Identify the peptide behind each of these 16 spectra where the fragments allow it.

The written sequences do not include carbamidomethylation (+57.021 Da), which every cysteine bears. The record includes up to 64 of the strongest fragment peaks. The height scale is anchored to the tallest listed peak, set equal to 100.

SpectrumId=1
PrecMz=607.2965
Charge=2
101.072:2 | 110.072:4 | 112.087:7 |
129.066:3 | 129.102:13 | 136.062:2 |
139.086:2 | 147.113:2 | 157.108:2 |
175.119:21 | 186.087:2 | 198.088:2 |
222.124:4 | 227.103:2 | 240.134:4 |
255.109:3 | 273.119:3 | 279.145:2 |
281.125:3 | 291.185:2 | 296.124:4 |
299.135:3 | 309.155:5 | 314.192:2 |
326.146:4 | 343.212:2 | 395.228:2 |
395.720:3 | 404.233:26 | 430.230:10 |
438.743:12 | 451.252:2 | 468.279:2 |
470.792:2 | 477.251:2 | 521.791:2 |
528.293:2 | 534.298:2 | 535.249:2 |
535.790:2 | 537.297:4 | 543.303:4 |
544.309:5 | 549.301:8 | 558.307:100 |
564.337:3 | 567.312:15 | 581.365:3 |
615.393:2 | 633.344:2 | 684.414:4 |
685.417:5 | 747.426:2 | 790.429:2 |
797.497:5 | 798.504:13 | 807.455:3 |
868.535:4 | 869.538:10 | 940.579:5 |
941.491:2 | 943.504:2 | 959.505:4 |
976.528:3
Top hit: not identified

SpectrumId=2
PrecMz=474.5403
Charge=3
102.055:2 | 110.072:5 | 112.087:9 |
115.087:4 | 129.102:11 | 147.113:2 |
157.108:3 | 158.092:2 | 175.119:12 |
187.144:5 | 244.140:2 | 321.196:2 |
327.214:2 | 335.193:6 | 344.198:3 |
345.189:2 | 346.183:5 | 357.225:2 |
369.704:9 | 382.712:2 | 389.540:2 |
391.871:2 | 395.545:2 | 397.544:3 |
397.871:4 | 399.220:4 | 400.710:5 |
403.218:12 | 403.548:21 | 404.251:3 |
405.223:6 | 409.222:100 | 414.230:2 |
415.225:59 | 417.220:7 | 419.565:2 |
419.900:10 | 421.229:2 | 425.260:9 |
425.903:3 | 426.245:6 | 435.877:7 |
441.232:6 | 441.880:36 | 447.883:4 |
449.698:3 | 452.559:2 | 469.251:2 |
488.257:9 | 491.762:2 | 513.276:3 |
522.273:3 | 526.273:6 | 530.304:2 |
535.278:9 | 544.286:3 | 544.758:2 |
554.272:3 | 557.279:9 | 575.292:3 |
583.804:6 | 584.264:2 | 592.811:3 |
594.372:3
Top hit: unknown

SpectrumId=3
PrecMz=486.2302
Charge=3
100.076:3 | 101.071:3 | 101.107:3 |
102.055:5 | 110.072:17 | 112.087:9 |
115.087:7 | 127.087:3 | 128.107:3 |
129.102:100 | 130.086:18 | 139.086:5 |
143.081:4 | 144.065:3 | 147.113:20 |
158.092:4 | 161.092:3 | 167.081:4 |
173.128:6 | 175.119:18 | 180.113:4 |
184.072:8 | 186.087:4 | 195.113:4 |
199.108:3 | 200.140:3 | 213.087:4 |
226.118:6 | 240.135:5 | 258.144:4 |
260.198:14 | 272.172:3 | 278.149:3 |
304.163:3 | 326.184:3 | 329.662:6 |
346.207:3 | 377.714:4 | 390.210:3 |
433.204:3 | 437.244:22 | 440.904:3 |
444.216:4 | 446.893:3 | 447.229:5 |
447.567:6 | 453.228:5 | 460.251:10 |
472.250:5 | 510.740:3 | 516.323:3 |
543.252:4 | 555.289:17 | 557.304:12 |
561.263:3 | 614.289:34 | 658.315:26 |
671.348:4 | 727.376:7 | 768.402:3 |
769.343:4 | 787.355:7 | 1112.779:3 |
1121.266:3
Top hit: no confident match

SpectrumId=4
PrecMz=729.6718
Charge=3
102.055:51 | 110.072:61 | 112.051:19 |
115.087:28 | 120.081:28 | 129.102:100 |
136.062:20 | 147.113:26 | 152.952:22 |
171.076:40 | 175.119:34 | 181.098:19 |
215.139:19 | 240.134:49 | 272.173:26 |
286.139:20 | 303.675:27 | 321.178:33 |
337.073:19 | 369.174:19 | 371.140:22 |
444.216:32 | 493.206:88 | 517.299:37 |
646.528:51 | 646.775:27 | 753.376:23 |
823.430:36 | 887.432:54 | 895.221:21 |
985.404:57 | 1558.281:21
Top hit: no reliable match

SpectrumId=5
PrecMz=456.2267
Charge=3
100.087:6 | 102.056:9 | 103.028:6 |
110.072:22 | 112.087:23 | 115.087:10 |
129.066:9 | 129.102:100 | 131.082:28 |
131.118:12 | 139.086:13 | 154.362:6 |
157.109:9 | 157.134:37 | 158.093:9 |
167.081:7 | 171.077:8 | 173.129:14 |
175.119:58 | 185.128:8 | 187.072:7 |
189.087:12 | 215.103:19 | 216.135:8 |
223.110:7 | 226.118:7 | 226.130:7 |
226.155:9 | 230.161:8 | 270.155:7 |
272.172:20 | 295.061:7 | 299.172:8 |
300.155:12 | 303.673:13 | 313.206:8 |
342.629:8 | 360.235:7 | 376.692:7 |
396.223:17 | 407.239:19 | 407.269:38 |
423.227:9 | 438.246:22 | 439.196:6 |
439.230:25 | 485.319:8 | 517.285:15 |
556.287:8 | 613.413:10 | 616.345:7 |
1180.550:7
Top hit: no reliable match

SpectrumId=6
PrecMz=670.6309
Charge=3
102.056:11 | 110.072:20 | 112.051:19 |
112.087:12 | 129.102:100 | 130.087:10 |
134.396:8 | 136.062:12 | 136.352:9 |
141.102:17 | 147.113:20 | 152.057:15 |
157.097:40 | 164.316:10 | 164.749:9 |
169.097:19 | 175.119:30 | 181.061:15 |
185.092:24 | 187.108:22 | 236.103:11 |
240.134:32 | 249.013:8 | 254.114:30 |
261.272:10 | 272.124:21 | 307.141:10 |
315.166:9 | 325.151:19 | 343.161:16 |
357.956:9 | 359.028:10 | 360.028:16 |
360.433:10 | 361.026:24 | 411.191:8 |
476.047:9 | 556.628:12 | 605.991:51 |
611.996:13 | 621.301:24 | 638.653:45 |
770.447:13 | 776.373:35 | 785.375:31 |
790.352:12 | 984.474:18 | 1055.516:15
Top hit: unidentified

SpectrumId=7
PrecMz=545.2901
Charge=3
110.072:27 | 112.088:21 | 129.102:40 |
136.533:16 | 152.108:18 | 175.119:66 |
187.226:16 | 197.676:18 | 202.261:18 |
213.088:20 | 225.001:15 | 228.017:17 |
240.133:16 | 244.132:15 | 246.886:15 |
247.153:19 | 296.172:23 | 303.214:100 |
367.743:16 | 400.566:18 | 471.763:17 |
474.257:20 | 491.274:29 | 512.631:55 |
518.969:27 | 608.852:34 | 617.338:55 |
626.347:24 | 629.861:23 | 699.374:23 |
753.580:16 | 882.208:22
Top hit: no peptide assigned

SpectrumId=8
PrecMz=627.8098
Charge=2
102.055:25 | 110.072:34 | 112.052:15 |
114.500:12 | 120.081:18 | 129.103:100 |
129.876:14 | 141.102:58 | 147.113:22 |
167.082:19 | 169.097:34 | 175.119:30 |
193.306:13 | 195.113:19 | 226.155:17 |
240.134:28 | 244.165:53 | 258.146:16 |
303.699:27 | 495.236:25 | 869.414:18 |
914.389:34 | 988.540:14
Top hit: unidentified

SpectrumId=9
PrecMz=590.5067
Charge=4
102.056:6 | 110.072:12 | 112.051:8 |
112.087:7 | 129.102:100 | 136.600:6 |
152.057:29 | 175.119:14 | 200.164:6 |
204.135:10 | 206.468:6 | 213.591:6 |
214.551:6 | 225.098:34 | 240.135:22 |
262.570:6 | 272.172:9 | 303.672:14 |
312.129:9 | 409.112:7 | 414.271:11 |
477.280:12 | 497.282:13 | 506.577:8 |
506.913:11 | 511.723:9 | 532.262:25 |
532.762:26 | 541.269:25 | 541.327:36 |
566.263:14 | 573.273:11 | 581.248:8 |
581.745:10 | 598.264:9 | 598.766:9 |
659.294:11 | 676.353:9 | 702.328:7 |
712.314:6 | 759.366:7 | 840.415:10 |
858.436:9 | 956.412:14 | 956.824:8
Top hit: no reliable match

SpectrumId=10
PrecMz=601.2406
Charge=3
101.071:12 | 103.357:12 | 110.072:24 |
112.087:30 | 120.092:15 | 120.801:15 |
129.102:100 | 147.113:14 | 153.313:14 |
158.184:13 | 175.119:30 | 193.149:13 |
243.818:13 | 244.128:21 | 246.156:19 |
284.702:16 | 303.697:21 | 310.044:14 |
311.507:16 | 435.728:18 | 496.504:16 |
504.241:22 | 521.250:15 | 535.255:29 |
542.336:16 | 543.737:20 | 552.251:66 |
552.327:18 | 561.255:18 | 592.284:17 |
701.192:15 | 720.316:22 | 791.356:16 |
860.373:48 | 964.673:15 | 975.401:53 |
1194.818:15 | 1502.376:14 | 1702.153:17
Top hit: no peptide assigned

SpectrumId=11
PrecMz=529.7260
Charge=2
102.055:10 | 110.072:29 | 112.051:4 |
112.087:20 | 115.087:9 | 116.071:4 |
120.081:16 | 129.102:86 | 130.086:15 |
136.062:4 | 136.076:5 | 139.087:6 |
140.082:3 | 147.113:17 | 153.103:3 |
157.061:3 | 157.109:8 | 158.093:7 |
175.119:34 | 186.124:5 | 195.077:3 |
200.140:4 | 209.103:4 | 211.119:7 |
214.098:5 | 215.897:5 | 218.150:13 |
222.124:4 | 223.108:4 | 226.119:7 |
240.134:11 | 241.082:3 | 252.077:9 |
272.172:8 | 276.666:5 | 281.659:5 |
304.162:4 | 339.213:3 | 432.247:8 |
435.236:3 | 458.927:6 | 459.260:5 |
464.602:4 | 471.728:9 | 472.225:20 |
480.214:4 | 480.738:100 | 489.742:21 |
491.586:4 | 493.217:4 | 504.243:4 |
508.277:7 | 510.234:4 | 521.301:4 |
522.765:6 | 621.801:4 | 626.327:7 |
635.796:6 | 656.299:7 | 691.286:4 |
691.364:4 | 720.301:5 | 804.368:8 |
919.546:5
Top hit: unidentified

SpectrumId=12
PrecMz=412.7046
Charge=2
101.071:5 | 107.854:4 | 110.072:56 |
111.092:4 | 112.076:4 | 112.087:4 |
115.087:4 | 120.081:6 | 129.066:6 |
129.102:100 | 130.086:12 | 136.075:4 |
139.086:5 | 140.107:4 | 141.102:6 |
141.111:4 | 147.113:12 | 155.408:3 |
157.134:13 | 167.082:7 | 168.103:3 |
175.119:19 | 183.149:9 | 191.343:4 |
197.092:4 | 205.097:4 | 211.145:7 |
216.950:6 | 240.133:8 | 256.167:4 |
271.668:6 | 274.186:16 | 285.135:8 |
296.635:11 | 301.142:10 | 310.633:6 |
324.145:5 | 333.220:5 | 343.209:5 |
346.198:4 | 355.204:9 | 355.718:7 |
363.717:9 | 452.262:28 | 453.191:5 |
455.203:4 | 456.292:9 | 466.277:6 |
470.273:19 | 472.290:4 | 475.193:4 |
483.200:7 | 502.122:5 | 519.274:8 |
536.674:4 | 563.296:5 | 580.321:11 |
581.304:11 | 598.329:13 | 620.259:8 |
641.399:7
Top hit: no peptide assigned

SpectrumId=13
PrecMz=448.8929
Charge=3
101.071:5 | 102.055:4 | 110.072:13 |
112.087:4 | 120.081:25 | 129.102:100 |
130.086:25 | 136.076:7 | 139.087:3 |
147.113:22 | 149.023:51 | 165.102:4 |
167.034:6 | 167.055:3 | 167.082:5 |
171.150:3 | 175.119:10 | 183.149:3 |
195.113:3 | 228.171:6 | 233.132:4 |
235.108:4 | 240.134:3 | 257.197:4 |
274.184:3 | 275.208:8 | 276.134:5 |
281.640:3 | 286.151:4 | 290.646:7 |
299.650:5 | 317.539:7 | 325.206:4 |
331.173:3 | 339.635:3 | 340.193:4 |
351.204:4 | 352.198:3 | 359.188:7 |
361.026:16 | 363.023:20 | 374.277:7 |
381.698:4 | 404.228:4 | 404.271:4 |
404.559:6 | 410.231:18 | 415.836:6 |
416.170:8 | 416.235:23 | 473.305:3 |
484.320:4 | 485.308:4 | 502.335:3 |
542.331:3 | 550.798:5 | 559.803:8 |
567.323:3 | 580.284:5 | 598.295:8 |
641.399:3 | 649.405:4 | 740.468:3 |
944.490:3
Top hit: ERS[+79.9663]KDFQVKK
Confidence: 99%
Could also be: none close
Mass error: -2.2 ppm | Backbone bonds with an ion: 6 of 9 | Source protein: Zinc finger protein 318 (ZNF318, Q5VUA4)
Identified fragments: 101.071 imm. Q; 102.055 a1; 112.087 imm. R-NH3; 120.081 imm. F; 129.102 y1-H2O; 130.086 y1-NH3; 147.113 y1; 257.197 y2-H2O; 275.208 y2; 286.151 b2; 299.650 b5-H3PO4++; 325.206 y5++; 339.635 b5-H2O++; 374.277 y3; 416.235 p-H3PO4+++; 484.320 y4-H2O; 485.308 y4-NH3; 502.335 y4; 550.798 b9-H3PO4++; 598.295 b5-H3PO4; 649.405 y5

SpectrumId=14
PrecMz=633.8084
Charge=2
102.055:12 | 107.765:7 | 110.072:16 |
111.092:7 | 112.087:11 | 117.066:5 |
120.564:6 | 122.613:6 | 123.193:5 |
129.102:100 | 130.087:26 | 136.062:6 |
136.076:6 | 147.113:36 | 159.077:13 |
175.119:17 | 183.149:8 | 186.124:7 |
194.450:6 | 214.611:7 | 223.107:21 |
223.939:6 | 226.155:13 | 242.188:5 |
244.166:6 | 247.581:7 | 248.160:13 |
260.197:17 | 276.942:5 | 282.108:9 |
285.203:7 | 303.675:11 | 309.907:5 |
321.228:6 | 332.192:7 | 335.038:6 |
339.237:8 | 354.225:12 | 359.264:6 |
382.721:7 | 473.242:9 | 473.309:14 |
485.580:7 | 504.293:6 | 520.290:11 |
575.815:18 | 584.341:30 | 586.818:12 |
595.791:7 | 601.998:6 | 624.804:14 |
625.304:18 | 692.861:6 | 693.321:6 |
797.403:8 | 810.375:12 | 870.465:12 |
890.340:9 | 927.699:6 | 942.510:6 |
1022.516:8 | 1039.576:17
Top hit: not identified

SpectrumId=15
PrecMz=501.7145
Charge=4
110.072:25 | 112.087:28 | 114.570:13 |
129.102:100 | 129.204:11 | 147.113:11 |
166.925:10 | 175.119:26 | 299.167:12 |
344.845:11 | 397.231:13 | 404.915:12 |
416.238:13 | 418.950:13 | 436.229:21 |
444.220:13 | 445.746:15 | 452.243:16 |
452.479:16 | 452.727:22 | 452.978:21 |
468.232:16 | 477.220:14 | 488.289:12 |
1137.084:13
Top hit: unidentified

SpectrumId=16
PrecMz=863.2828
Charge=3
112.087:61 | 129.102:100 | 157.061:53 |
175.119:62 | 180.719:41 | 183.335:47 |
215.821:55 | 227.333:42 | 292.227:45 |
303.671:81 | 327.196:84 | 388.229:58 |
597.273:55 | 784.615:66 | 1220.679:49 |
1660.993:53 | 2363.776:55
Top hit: not identified

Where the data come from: This sample is of Homo sapiens origin. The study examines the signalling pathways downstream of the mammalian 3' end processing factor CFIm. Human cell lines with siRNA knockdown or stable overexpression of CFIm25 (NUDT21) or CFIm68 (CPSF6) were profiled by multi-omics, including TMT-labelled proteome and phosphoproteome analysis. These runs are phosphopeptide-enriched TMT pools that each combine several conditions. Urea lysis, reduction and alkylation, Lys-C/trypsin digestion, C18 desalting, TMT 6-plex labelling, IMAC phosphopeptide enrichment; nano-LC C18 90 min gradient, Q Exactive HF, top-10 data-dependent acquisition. Measured on Q Exactive HF.